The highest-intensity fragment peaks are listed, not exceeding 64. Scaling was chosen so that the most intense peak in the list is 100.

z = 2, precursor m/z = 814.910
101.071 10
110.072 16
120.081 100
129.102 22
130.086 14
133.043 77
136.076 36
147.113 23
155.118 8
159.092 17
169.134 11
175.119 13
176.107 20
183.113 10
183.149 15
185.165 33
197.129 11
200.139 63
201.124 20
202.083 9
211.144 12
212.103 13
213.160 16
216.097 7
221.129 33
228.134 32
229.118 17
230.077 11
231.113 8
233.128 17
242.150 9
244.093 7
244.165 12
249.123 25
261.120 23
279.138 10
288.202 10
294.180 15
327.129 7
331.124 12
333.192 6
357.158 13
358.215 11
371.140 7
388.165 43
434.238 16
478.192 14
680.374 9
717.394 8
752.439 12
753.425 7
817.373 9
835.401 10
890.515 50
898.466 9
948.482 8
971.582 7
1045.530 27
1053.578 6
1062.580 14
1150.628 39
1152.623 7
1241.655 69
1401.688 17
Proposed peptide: NLC[Carbamidomethyl]PVFNETFIFK (confident, 99%)
Molecular formula: C77H113N17O20S
Calculated monoisotopic mass: 1627.8069 Da
Share of listed intensity explained: 43%
Backbone bonds with an ion: 6 of 12
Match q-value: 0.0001
Precursor neutral mass: 1627.805 Da
Order not fixed by the main ion series: N1-L2, P4-V5, N7-I11
Explained peaks:
101.071 10 unknown
110.072 16 unknown
120.081 100 imm(F)
129.102 22 y1-H2O
130.086 14 y1-NH3
133.043 77 imm(C(cam))
136.076 36 unknown
147.113 23 y1
155.118 8 unknown
159.092 17 unknown
169.134 11 unknown
175.119 13 unknown
176.107 20 unknown
183.113 10 unknown
183.149 15 unknown
185.165 33 unknown
197.129 11 unknown
200.139 63 a2
201.124 20 unknown
202.083 9 unknown
211.144 12 unknown
212.103 13 unknown
213.160 16 unknown
216.097 7 unknown
221.129 33 unknown
228.134 32 b2
229.118 17 unknown
230.077 11 unknown
231.113 8 unknown
233.128 17 unknown
242.150 9 unknown
244.093 7 unknown
244.165 12 unknown
249.123 25 unknown
261.120 23 unknown
279.138 10 unknown
288.202 10 unknown
294.180 15 y2
327.129 7 unknown
331.124 12 unknown
333.192 6 unknown
357.158 13 int. C[Carbamidomethyl]PV
358.215 11 unknown
371.140 7 b3-NH3
388.165 43 b3
434.238 16 unknown
478.192 14 unknown
680.374 9 unknown
717.394 8 unknown
752.439 12 unknown
753.425 7 unknown
817.373 9 unknown
835.401 10 unknown
890.515 50 unknown
898.466 9 y7
948.482 8 unknown
971.582 7 unknown
1045.530 27 y8
1053.578 6 unknown
1062.580 14 unknown
1150.628 39 unknown
1152.623 7 unknown
1241.655 69 y10
1401.688 17 y11

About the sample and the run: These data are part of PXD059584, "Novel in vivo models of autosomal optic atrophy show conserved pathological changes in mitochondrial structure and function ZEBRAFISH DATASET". Species of origin: Danio rerio. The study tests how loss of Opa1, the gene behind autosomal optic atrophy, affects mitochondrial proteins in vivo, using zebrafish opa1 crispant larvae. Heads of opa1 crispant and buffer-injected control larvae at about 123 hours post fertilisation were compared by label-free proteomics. The sample: material: larval heads. The protease here was trypsin. The mass spectrometer was Q Exactive. These are deconvoluted peaks, so an ion of higher charge, the precursor included, can appear at its 1+ m/z.